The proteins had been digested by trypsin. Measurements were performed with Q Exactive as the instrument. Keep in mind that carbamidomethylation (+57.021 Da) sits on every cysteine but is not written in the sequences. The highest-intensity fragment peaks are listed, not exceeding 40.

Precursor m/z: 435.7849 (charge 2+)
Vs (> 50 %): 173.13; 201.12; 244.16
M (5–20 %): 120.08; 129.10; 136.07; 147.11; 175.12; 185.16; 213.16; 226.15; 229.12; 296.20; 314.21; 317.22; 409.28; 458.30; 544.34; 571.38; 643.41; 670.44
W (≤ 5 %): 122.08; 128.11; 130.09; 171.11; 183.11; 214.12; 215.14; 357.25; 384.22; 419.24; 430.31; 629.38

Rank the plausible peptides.
SIVLTIPK
Confidence: 99%

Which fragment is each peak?
147.11 -> y1, 244.16 -> y2, 357.25 -> y3, 458.30 -> y4, 571.38 -> y5, 670.44 -> y6, 201.12 -> b2, 129.10 -> y1-H2O, 130.09 -> y1-NH3, 226.15 -> y2-H2O, 183.11 -> b2-H2O, 173.13 -> a2, 185.16 -> IV-CO internal, 213.16 -> IV internal, 215.14 -> LT internal, 296.20 -> VLT-H2O internal, 314.21 -> VLT internal